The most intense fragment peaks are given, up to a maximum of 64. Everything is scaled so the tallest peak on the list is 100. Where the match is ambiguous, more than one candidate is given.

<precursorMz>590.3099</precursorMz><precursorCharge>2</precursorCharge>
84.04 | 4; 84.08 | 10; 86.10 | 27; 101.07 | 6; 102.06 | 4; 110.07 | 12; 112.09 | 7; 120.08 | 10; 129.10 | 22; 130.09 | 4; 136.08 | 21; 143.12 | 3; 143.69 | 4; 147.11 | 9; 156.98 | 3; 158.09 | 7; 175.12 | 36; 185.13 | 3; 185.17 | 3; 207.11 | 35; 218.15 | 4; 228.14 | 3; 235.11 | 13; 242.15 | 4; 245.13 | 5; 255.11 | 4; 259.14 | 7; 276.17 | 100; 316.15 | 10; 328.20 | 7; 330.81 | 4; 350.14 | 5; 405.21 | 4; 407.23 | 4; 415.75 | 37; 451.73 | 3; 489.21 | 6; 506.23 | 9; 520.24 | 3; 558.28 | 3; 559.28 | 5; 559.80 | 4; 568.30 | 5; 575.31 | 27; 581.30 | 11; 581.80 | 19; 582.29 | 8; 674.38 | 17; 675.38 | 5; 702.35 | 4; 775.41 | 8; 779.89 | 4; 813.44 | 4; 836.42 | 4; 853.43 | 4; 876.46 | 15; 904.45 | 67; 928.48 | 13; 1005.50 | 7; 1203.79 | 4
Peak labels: 84.04 imm. E-18, 86.10 imm. L/I, 102.06 imm. E, 112.09 imm. R-17, 120.08 imm. F, 158.09 y1-17, 175.12 y1, 207.11 a2, 235.11 b2, 259.14 y2-17, 276.17 y2, 350.14 b3, 405.21 y3, 407.23 y7-17^2, 415.75 y7^2, 489.21 b4-17, 506.23 b4, 558.28 y5-17, 575.31 y5, 581.30 parent-18^2, 581.80 parent-17^2, 674.38 y6, 775.41 b7, 876.46 a8, 904.45 b8, 928.48 y8-17, 1005.50 b9
Sequences that fit:
1. SFDRVGIETR [0.99]
Modified residues: none; Calculated monoisotopic mass: 1178.6044 Da; Mass error: +0.7 ppm; Explained intensity: 72%; Bond coverage: 7 of 9; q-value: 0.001; Measured neutral mass: 1178.605 Da; Order taken from the database: S1-F2, G6-I7

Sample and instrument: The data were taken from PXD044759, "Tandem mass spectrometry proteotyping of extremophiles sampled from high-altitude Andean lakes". Recorded for this sample: organism: unclassified Chromatiaceae bacterium; strain: isolate SS13; material: cells. Digestion: trypsin. The spectra were recorded on Q Exactive HF.